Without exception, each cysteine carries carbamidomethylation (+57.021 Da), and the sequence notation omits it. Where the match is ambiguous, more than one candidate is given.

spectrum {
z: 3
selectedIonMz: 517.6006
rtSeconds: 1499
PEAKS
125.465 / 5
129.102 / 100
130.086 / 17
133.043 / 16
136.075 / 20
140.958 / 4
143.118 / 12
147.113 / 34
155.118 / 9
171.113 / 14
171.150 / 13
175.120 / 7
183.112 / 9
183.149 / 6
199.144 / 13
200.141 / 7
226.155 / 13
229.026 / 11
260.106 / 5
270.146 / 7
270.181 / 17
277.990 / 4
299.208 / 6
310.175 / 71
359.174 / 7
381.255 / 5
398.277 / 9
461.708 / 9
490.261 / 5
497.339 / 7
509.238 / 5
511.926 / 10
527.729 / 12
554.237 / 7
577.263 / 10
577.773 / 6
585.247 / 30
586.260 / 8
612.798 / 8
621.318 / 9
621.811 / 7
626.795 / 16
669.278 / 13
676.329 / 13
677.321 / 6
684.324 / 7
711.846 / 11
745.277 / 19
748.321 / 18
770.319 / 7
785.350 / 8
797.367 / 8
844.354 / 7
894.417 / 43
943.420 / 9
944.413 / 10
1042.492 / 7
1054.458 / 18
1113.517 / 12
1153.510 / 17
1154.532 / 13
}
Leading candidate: KAVVVCPKDEDYK
Confidence: 0.99
Modifications: only the fixed ones
Calculated monoisotopic mass: 1549.7810 Da
Mass error: -0.7 ppm
Matched intensity: 74%
Cleavages seen: 11 of 12
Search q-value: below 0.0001
Protein: Heterogeneous nuclear ribonucleoprotein U (HNRNPU, Q00839)
Position in protein: 602-614
Precursor neutral mass: 1549.780 Da
Stretches of unproven order: E10-D11
Peak identities: y1-H2O = 129.10; y1-NH3 = 130.09; imm C(cam) = 133.04; imm Y = 136.08; internal-AV-CO = 143.12; y1 = 147.11; internal-AV = 171.11; internal-VV-CO = 171.15; b2-NH3 = 183.11; internal-VV = 199.14; b2 = 200.14; internal-PK = 226.16; internal-VC = 260.11; internal-AVV = 270.18; b3 = 299.21; y2 = 310.18; internal-VVC = 359.17; b4-NH3 = 381.26; b4 = 398.28; b5 = 497.34; precursor-NH3^3+ = 511.93; y8^2+ = 527.73; y4 = 554.24; y9^2+ = 577.26; internal-PKDED = 585.25; b11-NH3^2+ = 612.80; b11^2+ = 621.32; y10^2+ = 626.80; y5 = 669.28; y11^2+ = 676.33; y12^2+ = 711.85; y6 = 797.37; y7 = 894.42; y8 = 1054.46; y9 = 1153.51

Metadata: Material from Homo sapiens was analysed. Experimental condition: material: frontal cortex; clinical group: Alzheimer's disease. The sample was digested using trypsin. The fragmentation method was HCD, and the measurements were made on Orbitrap Eclipse.